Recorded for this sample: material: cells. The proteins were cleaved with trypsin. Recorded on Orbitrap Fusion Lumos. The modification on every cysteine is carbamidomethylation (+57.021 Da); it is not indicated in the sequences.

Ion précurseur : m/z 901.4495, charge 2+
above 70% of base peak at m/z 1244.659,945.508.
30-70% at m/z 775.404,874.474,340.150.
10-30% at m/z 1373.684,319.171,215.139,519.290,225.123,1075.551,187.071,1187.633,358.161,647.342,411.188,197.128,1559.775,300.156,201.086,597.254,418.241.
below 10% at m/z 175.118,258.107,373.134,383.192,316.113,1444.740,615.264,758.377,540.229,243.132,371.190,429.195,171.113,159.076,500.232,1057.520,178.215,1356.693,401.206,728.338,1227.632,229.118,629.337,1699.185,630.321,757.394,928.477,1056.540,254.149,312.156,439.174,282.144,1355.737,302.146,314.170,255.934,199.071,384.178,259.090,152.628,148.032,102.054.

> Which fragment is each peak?
a1 = 102.05; internal DA-CO = 159.08; internal GL = 171.11; y1 = 175.12; internal DA = 187.07; internal AE = 201.09; a2 = 215.14; b2-H2O = 225.12; internal LD = 229.12; b2 = 243.13; internal AEG = 258.11; internal LDA = 300.16; y3-NH3 = 302.15; internal LEA = 314.17; internal DAE = 316.11; y3 = 319.17; b3-H2O = 340.15; b3 = 358.16; internal AEGL = 371.19; internal DAEG = 373.13; b4-H2O = 411.19; y4 = 418.24; b4 = 429.20; y5 = 519.29; b5-H2O = 540.23; b6-H2O = 597.25; b6 = 615.26; y6-H2O = 629.34; y6-NH3 = 630.32; y6 = 647.34; b7 = 728.34; y7-H2O = 757.39; y7-NH3 = 758.38; y7 = 775.40; y8 = 874.47; y9-NH3 = 928.48; y9 = 945.51; y10-H2O = 1056.54; y10-NH3 = 1057.52; y11 = 1187.63; y12-NH3 = 1227.63; y12 = 1244.66; y13-NH3 = 1356.69; y13 = 1373.68; y14 = 1444.74; y15 = 1559.78

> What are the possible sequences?
ELDAEGLEAVQQTVGSR
Conf.: confident

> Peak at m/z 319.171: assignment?
The peak at m/z 319.171 is the ion y3, which here means the last 3 residues (GSR), charge 1+.

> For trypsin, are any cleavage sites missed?
None were missed.

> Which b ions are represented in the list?
b2, b3, b4, b6 and b7.

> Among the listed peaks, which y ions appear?
y1, y3, y4, y5, y6, y7, y8, y9, y11, y12, y13, y14 and y15.